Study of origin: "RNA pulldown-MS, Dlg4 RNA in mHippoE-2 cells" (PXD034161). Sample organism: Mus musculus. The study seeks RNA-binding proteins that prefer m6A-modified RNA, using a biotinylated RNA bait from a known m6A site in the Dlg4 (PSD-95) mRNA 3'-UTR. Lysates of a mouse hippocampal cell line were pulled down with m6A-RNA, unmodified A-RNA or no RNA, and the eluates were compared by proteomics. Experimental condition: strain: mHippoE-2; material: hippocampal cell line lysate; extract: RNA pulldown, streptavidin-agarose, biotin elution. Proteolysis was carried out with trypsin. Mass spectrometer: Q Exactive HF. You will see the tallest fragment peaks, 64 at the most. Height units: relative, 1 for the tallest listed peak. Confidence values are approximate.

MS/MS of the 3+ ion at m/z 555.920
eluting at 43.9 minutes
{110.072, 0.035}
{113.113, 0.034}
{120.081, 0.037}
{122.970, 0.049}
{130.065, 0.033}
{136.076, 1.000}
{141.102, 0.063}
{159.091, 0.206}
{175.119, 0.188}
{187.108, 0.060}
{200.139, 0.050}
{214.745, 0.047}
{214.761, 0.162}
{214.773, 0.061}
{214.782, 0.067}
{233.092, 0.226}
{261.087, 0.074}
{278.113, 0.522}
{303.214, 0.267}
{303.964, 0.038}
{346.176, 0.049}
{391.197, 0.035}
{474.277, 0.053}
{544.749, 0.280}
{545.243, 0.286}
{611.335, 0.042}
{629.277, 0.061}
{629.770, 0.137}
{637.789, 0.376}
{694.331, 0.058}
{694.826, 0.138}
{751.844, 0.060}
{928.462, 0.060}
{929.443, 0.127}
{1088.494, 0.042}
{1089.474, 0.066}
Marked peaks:
ion	m/z
y1	175.119
y2	303.214
y4	474.277
y5	611.335
y8	928.462
y9	1088.494
y9 2+	544.749
y10 2+	637.789
y11 2+	694.331
y12 2+	751.844
y10-NH3 2+	629.277
b2-H2O	261.087
imm H	110.072
imm Y	136.076
imm W	159.091
Interpretation: YN(+0.98)IWC(+57.02)STEHGNKR, probability 0.15 / YNIWC(+57.02)STEHGNKR with an M+1 precursor, probability 0.10 / YNIWC(+57.02)STEHGN(+0.98)KR, probability 0.10
Precursor neutral mass: 1664.738 Da